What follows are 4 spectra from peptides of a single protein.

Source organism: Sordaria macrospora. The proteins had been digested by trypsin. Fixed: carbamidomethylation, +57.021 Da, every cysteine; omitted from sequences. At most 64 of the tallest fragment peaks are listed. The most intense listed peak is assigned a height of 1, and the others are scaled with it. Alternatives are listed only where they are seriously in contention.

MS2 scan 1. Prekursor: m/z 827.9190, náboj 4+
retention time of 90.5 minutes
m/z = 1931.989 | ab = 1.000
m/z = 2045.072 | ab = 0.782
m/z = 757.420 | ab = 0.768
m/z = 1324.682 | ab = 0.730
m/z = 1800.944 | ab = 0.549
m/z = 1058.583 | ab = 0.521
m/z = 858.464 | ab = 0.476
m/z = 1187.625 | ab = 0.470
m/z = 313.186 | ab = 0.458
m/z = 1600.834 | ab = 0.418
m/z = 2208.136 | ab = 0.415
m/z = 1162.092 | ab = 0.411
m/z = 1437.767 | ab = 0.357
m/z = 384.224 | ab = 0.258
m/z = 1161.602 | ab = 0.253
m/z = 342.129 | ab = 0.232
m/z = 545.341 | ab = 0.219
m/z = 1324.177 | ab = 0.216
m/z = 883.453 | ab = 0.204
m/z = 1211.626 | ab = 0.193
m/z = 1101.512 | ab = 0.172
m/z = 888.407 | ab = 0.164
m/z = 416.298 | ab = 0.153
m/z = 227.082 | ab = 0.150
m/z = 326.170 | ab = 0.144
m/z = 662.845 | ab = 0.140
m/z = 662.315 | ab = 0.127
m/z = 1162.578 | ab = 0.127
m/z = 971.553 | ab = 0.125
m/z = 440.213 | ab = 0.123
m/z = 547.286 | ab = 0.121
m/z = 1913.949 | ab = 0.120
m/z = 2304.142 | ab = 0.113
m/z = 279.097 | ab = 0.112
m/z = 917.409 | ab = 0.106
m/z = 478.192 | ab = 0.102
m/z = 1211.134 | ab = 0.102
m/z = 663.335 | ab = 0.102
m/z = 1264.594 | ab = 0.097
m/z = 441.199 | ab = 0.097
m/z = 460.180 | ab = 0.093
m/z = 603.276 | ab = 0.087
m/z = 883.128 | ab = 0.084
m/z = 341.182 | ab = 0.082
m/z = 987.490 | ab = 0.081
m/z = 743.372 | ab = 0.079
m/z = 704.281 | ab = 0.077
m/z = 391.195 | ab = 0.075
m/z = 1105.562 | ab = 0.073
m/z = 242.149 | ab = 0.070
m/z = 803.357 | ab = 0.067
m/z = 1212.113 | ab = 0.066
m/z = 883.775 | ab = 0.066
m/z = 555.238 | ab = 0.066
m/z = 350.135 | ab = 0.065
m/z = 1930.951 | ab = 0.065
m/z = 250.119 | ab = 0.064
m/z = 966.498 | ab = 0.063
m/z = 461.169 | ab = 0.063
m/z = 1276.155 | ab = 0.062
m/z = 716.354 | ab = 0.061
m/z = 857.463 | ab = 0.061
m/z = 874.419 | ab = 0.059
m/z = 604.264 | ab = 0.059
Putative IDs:
  ALQAYDPEVNYLMSLYLHESITPDEIRK | 0.99
Explained peaks: 242.149 int LQ, 279.097 int YD, 313.186 b3, 326.170 int PEV, 342.129 int DPE, 350.135 int AYD, 384.224 b4, 391.195 int NYL, 416.298 y3, 440.213 int PEVN, 441.199 int DPEV, 478.192 int QAYD, 545.341 y4, 547.286 b5, 603.276 int PEVNY, 662.315 b6, 662.845 y11²⁺, 757.420 y6, 857.463 y14²⁺, 858.464 y7, 883.128 y22³⁺, 888.407 b8, 966.498 y16²⁺, 971.553 y8, 1058.583 y9, 1101.512 b10, 1161.602 y19²⁺, 1187.625 y10, 1211.134 y20²⁺, 1211.626 y20²⁺ 13C, 1264.594 b11, 1324.177 y22²⁺, 1324.682 y11, 1437.767 y12, 1600.834 y13, 1800.944 y15, 1931.989 y16, 2045.072 y17, 2208.136 y18

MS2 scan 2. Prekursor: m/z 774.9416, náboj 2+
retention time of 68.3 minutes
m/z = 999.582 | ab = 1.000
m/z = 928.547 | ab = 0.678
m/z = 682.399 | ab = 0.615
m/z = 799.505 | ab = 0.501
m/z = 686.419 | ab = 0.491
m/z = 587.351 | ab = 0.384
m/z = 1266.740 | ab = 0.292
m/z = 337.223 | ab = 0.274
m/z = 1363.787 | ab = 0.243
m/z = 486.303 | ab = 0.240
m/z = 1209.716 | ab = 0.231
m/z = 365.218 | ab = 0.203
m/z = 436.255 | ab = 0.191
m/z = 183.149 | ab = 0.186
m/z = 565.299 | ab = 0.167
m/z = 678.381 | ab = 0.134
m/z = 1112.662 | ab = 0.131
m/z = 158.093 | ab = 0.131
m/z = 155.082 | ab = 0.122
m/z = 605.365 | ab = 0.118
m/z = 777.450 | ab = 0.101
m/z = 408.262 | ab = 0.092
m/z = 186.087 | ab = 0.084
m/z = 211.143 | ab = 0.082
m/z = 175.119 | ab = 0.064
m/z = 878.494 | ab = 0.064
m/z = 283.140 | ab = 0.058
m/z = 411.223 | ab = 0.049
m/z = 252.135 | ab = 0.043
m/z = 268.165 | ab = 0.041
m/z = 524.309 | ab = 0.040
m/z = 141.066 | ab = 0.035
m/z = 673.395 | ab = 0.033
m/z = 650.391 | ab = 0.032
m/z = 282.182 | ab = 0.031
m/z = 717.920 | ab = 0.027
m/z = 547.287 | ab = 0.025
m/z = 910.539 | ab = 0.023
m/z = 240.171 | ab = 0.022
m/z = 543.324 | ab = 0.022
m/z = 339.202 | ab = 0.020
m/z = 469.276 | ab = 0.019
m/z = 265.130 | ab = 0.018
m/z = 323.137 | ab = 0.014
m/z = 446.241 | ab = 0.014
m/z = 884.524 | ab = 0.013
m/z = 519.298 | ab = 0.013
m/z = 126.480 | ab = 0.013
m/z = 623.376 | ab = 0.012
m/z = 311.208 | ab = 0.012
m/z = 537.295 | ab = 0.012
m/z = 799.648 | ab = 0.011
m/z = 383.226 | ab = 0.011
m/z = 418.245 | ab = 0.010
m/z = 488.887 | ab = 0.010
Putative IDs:
  NAPGPIAELVTPTIR | 0.99
Explained peaks: 155.082 int PG, 158.093 a2, 175.119 y1, 183.149 int PI-CO, 186.087 b2, 211.143 int PI, 252.135 int PGP, 265.130 b3-H2O, 268.165 int GPI, 282.182 int PIA, 283.140 b3, 323.137 b4-NH3, 339.202 int GPIA, 365.218 int PGPI, 411.223 int PIAE, 436.255 int PGPIA, 469.276 y4-NH3, 486.303 y4, 524.309 int PIAEL, 565.299 int PGPIAE, 587.351 y5, 605.365 y11²⁺, 623.376 int PIAELV, 673.395 y13-H2O²⁺, 682.399 y13²⁺, 686.419 y6, 717.920 y14²⁺, 799.505 y7, 910.539 y8-H2O, 928.547 y8, 999.582 y9, 1112.662 y10, 1209.716 y11, 1266.740 y12, 1363.787 y13

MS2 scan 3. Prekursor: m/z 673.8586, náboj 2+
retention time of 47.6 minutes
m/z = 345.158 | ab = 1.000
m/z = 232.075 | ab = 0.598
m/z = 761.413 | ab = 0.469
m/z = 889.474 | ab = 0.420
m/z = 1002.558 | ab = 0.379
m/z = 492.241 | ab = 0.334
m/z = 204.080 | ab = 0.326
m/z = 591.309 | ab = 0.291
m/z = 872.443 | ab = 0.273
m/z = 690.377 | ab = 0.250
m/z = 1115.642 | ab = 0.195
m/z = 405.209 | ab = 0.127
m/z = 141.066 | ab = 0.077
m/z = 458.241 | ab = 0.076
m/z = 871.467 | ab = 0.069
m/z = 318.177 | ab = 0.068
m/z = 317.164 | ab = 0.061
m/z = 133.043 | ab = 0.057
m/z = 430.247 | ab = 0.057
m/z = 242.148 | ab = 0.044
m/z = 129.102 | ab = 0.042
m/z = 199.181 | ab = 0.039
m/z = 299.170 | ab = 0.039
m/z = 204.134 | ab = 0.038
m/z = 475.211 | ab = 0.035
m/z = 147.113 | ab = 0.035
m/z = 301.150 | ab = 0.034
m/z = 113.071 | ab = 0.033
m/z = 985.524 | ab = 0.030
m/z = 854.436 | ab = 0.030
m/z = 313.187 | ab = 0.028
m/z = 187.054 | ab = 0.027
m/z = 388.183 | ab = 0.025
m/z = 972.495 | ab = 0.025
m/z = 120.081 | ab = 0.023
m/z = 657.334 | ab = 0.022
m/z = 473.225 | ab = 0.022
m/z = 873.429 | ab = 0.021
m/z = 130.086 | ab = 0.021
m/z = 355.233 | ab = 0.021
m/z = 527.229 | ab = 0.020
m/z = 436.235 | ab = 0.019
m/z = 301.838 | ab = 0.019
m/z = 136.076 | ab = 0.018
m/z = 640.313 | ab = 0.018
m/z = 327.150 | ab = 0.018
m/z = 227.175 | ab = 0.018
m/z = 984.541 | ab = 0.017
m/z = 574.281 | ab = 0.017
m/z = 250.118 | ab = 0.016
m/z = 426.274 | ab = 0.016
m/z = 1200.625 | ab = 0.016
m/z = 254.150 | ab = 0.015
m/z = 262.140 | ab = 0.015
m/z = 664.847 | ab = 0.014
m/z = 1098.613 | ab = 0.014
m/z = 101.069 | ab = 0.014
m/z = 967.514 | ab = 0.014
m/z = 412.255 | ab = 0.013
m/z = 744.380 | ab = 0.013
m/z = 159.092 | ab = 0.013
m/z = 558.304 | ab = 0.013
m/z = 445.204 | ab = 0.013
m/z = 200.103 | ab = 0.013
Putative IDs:
  CALLQAVVSSNGK | 0.99
Explained peaks: 101.069 imm Q, 129.102 y1-H2O, 130.086 y1-NH3, 133.043 a1, 147.113 y1, 199.181 int LL-CO, 200.103 int QA, 204.080 a2, 204.134 y2, 227.175 int LL, 232.075 b2, 242.148 int LQ, 299.170 int QAV, 301.150 y3-NH3, 313.187 int LQA, 317.164 a3, 318.177 y3, 327.150 b3-H2O, 345.158 b3, 355.233 int LLQ, 388.183 y4-NH3, 405.209 y4, 412.255 int LQAV, 426.274 int ALLQ, 430.247 a4, 436.235 y9-H2O²⁺, 458.241 b4, 475.211 y5-NH3, 492.241 y5, 574.281 y6-NH3, 591.309 y6, 640.313 b6-NH3, 657.334 b6, 664.847 prec-H2O²⁺, 690.377 y7, 761.413 y8, 871.467 y9-H2O, 872.443 y9-NH3, 889.474 y9, 984.541 y10-H2O, 985.524 y10-NH3, 1002.558 y10, 1098.613 y11-NH3, 1115.642 y11

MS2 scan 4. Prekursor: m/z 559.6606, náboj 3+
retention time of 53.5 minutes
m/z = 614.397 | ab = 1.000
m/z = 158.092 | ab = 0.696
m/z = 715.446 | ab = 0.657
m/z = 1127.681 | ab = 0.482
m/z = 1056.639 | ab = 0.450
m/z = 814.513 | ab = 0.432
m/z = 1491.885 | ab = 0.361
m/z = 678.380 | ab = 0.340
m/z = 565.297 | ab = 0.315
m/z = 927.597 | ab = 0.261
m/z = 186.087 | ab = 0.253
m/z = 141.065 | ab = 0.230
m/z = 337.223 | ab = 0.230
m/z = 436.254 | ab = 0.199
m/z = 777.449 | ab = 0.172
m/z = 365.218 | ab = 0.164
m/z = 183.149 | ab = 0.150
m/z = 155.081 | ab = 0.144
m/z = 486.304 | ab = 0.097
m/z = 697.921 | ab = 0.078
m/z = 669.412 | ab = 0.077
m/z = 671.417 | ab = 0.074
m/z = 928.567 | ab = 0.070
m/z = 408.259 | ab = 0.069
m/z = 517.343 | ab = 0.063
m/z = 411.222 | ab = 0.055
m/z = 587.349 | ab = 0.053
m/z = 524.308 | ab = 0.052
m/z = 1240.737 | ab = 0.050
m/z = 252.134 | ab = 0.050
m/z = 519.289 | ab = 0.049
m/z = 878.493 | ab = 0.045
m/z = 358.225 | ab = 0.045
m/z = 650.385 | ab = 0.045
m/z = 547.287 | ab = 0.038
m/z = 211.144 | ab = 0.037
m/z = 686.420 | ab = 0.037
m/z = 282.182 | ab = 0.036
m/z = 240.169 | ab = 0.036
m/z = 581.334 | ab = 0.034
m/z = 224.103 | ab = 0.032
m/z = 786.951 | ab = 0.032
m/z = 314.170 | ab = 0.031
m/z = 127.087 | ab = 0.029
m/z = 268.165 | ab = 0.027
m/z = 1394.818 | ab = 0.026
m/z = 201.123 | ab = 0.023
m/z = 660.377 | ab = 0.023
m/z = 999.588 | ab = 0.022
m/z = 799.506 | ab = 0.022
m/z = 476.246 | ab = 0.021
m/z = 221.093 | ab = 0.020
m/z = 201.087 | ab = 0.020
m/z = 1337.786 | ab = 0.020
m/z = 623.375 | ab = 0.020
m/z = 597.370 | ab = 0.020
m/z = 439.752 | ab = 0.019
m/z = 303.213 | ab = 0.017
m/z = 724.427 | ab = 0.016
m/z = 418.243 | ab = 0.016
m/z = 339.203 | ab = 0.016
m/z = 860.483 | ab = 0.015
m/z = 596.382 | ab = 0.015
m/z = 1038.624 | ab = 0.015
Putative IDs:
  NAPGPIAELVTPTIRK | 0.99
Explained peaks: 127.087 int PG-CO, 155.081 int PG, 158.092 a2, 183.149 int PI-CO, 186.087 b2, 201.087 int AE, 201.123 int VT, 211.144 int PI, 252.134 int PGP, 268.165 int GPI, 282.182 int PIA, 303.213 y2, 314.170 int IAE, 339.203 int GPIA, 358.225 y6²⁺, 365.218 int PGPI, 411.222 int PIAE, 436.254 int PGPIA, 517.343 y4, 524.308 int PIAEL, 565.297 int PGPIAE, 596.382 y5-H2O, 597.370 y5-NH3, 614.397 y5, 623.375 int PIAELV, 669.412 y12²⁺, 697.921 y13²⁺, 715.446 y6, 814.513 y7, 927.597 y8, 1038.624 y9-H2O, 1056.639 y9, 1127.681 y10, 1491.885 y14

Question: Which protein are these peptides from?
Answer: dihydroorotase (SMACR_05564, A0A8S8ZXF4).

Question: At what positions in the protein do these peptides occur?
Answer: NAPGPIAELVTPTIR (21-35), NAPGPIAELVTPTIRK (21-36), ALQAYDPEVNYLMSLYLHESITPDEIRK (65-92), CALLQAVVSSNGK (231-243).

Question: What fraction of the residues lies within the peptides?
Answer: They cover 57 of 357 residues (16%).